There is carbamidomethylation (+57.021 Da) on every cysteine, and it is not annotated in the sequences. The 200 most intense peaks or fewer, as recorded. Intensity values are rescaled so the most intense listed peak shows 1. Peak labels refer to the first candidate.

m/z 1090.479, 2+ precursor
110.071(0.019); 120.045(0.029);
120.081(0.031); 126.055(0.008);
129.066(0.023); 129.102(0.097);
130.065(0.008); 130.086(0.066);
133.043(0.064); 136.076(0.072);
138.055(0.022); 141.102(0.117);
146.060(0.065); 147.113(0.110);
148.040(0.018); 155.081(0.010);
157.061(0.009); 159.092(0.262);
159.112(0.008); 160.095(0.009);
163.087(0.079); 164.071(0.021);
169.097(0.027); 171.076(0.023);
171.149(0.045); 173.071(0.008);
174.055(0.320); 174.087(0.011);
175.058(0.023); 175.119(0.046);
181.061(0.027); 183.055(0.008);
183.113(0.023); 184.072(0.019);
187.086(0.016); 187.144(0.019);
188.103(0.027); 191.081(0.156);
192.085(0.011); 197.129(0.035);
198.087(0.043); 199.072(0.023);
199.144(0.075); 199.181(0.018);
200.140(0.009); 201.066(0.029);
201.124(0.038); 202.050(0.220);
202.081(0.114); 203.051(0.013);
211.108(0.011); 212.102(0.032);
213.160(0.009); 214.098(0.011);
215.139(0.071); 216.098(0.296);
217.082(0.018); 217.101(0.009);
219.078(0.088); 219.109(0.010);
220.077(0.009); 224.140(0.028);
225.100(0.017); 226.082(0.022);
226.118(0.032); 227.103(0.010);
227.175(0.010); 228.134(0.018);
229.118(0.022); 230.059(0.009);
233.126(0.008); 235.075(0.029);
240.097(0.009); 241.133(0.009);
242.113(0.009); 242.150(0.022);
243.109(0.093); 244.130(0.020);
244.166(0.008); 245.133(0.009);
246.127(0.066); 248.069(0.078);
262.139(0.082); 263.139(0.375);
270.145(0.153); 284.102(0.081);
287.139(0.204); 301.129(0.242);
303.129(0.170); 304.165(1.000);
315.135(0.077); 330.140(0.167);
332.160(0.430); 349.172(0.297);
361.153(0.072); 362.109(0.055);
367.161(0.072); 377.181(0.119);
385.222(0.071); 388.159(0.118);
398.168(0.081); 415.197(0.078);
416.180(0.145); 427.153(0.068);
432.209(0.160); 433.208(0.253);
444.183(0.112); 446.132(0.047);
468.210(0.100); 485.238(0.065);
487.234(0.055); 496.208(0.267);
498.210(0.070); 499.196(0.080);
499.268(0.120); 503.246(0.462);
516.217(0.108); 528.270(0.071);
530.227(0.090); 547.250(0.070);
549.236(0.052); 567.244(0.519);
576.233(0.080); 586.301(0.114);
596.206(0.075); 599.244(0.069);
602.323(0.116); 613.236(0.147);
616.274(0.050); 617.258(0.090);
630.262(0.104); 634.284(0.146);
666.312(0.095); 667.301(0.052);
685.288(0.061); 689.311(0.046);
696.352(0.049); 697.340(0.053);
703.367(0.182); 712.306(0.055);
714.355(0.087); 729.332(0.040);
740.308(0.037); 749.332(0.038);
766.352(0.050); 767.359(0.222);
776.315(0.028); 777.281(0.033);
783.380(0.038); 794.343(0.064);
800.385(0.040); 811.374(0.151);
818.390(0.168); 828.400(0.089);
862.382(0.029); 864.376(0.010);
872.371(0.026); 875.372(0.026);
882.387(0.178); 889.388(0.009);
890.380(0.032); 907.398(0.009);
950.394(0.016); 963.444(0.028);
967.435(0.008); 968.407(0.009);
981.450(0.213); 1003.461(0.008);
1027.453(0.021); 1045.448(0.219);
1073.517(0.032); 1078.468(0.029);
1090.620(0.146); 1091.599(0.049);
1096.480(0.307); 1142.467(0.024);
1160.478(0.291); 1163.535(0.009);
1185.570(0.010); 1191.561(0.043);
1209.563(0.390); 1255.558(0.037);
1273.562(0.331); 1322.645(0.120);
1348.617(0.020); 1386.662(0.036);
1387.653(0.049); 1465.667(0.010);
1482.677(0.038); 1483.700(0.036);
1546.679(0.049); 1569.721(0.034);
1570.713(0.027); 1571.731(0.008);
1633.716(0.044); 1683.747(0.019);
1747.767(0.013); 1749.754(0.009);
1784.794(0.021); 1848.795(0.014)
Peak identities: 129.102 = y1-H2O, 130.086 = y1-NH3, 133.043 = Imm-C(cam), 136.076 = Imm-Y, 147.113 = y1, 159.092 = Imm-W, 160.095 = Imm-W+i, 174.087 = int NS-CO, 183.113 = int TV-H2O, 184.072 = int NS-H2O, 187.144 = int IT-CO, 188.103 = int TN-CO, 191.081 = a1, 192.085 = a1+i, 197.129 = int IT-H2O, 198.087 = int TN-H2O, 199.072 = int DT-H2O, 199.181 = int IL-CO, 201.124 = int TV, 202.081 = int NS, 215.139 = int IT, 216.098 = int TN, 217.082 = int DT, 217.101 = int TN+i, 219.078 = int AM[+15.9949], 227.175 = int IL, 229.118 = int LD, 230.059 = int SC-H2O, 235.075 = int M[+15.9949]S, 244.130 = y2-H2O, 248.069 = int SC, 262.139 = y2, 303.129 = int TNS, 304.165 = a2, 332.160 = b2, 349.172 = y3, 361.153 = int SCI, 415.197 = b3-H2O, 432.209 = y4-CH4SO, 433.208 = b3, 496.208 = y4, 503.246 = y5-CH4SO, 530.227 = b4-NH3, 547.250 = b4, 549.236 = y5-H2O, 567.244 = y5, 616.274 = b5-H2O, 617.258 = b5-NH3, 634.284 = b5, 666.312 = y6, 703.367 = y7-CH4SO, 767.359 = y7, 777.281 = b6-NH3, 818.390 = y8-CH4SO, 864.376 = y8-H2O, 882.387 = y8, 889.388 = b7-H2O, 890.380 = b7-NH3, 907.398 = b7, 981.450 = y17^2, 1003.461 = b8-NH3, 1045.448 = y9, 1096.480 = y10-CH4SO, 1142.467 = y10-H2O, 1160.478 = y10, 1209.563 = y11-CH4SO, 1255.558 = y11-H2O, 1273.562 = y11, 1322.645 = y12-CH4SO, 1482.677 = y13-CH4SO, 1546.679 = y13, 1633.716 = y14, 1683.747 = y15-CH4SO, 1747.767 = y15, 1784.794 = y16-CH4SO, 1848.795 = y16
Interpretation: W[+31.9898]ITNSCILDYDTVAM[+15.9949]SDK (90%)
Molecular formula: C92H142N22O35S2
Monoisotopic mass: 2178.9449 Da
Matched intensity: 57%
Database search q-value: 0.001
Stretches of unproven order: C6-I7

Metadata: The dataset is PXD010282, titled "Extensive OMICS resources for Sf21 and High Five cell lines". The study's record names Spodoptera frugiperda and Trichoplusia ni. Sample conditions: strain: Sf21; material: cells; extract: tryptic peptides, high pH reversed-phase prefractionated; method: MaxQuant Andromeda peak list, HCD FTMS. Digestion protease: trypsin. Charge deconvolution was applied to those fragments whose charge was readable.